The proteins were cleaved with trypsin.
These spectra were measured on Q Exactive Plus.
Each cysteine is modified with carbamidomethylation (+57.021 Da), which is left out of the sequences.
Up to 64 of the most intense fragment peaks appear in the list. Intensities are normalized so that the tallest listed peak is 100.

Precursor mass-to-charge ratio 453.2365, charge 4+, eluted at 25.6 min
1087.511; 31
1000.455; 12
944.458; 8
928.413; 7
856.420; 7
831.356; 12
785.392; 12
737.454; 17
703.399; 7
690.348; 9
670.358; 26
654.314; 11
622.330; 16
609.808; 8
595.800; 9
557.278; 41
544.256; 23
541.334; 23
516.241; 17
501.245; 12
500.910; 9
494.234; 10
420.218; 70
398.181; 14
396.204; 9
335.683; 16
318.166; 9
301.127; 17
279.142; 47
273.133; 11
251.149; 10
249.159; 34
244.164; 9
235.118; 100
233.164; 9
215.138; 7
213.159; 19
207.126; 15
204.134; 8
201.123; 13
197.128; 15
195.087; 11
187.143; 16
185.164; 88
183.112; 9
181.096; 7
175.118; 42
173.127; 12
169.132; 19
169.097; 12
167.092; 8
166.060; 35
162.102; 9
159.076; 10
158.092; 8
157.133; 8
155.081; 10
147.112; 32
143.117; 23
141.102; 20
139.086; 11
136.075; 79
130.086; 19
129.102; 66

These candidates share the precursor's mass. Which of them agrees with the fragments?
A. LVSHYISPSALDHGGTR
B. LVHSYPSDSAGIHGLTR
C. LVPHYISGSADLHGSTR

C
Per candidate, the matched b and y ions number 2 for A, 3 for B and 12 for C.

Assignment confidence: 99%
Identified fragments: 136.075: immonium Y; 158.092: y1-NH3+; 175.118: y1+; 185.164: a2+; 213.159: b2+; 279.142: y5++; 335.683: y6++; 398.181: int. PHY; 420.218: y4+; 500.910: y14+++; 501.245: int. HYIS; 544.256: y11++; 557.278: y5+; 670.358: y6+; 785.392: y7+; 856.420: y8+; 1087.511: y11+